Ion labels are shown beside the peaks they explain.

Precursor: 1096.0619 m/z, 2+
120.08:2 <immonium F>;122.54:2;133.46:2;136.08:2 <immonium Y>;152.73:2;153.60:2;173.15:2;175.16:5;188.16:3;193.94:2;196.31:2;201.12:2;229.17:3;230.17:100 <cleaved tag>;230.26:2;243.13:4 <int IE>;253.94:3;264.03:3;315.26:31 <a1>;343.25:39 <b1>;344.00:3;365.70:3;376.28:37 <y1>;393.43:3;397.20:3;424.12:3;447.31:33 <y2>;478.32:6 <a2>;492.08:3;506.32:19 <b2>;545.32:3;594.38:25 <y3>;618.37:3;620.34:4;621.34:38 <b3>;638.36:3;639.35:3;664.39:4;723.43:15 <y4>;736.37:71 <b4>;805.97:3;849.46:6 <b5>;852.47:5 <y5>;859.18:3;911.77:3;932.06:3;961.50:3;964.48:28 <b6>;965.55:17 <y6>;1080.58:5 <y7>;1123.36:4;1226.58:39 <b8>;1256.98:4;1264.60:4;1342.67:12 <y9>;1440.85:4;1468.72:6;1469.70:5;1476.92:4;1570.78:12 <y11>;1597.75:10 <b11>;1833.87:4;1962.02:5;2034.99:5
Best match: (tmt)-LYDDIDFDIEEFAK(tmt), almost certain
Mods: a TMT 6/10/11-plex tag on the N-terminus and a TMT 6/10/11-plex tag on K14; Molecular formula: C96[13C]8H153N17[15N]2O32; Theoretical neutral mass: 2190.1138 Da; Mass error: -2.1 ppm; Explained intensity: 81%; Cleavages seen: 13 of 13; Organism: Homo sapiens; Observed mass: 2190.109 Da; Residues the ladder does not order: none

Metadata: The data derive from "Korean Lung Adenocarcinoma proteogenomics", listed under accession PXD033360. Sampled organism(s): Homo sapiens. Sample details: material: lung tissue; clinical group: never-smoker lung adenocarcinoma without EGFR or ALK alteration; extract: tryptic peptides, high-pH reversed-phase fraction, global proteome; fraction: 5. The protein sample was treated with trypsin for digestion. Instrument = Q Exactive; fragmentation = HCD.